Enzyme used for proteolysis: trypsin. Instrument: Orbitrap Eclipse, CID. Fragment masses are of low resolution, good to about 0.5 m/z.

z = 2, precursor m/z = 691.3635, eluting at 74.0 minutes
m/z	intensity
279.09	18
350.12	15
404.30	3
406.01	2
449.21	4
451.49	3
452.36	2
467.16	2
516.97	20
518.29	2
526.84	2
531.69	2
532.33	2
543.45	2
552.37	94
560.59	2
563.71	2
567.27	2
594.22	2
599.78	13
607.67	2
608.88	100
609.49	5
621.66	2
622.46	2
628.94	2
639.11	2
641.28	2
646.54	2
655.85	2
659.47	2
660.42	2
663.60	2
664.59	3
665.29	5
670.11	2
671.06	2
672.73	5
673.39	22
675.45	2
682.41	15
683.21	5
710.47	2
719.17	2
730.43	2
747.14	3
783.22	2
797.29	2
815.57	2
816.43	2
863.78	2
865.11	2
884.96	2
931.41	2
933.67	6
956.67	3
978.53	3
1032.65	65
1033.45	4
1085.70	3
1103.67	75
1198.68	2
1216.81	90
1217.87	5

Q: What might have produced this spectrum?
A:
1) [+304.2071]-VLEDGDVAIM[+15.9949] (0.99)

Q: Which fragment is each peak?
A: {"279.09": "y2", "350.12": "y3", "404.30": "b1", "449.21": "y4", "682.41": "p-H2O++", "933.67": "b6", "978.53": "y9", "1032.65": "b7", "1033.45": "b7 13C", "1085.70": "b8-H2O", "1103.67": "b8", "1198.68": "b9-H2O", "1216.81": "b9", "1217.87": "b9 13C"}

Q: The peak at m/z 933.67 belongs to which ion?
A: m/z 933.67: b6, the first 6 residues (VLEDGD), charge 1+.

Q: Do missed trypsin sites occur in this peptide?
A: No missed sites.